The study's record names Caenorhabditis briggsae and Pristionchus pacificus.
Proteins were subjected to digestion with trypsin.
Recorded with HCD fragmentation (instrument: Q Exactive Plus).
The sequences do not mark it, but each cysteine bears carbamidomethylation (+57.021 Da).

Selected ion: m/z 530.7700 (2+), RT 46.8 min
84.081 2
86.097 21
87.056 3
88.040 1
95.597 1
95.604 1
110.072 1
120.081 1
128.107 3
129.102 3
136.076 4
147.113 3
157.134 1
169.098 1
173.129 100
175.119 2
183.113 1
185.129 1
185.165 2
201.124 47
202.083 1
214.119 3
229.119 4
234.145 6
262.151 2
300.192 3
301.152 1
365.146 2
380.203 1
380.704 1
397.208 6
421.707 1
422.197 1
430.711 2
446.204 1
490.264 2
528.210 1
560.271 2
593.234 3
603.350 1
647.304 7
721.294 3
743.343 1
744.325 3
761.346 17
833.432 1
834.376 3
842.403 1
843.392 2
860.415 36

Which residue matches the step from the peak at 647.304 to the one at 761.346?
A gap of 114.042 fits asparagine (N), residue mass 114.043.

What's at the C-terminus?
K = lysine.

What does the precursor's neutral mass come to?
By the relation M = (m/z − 1.00728) × 2, M is 1059.525 Da.

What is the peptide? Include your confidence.
  SIVNSYYSK - 99%

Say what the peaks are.
84.081 [K-NH3 immonium] | 86.097 [L/I immonium] | 87.056 [N immonium] | 129.102 [y1-H2O+] | 136.076 [Y immonium] | 147.113 [y1+] | 173.129 [a2+] | 183.113 [b2-H2O+] | 201.124 [b2+] | 202.083 [NS internal] | 214.119 [VN internal] | 234.145 [y2+] | 300.192 [b3+] | 301.152 [VNS internal] | 365.146 [NSY internal] | 397.208 [y3+] | 421.707 [y7-H2O++] | 422.197 [y7-NH3++] | 430.711 [y7++] | 528.210 [NSYY internal] | 560.271 [y4+] | 647.304 [y5+] | 743.343 [y6-H2O+] | 744.325 [y6-NH3+] | 761.346 [y6+] | 842.403 [y7-H2O+] | 843.392 [y7-NH3+] | 860.415 [y7+]

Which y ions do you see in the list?
y1, y2, y3, y4, y5, y6 and y7.

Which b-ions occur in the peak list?
b2 and b3.

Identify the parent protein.
Uncharacterized protein (WBGene00094952, A0A2A6BJL2, Pristionchus pacificus), residues 836 to 844 (other genes whose proteins hold it: 1).

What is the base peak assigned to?
Peak at m/z 173.129, assigned a2+: the first 2 residues (SI), charge 1+, minus CO.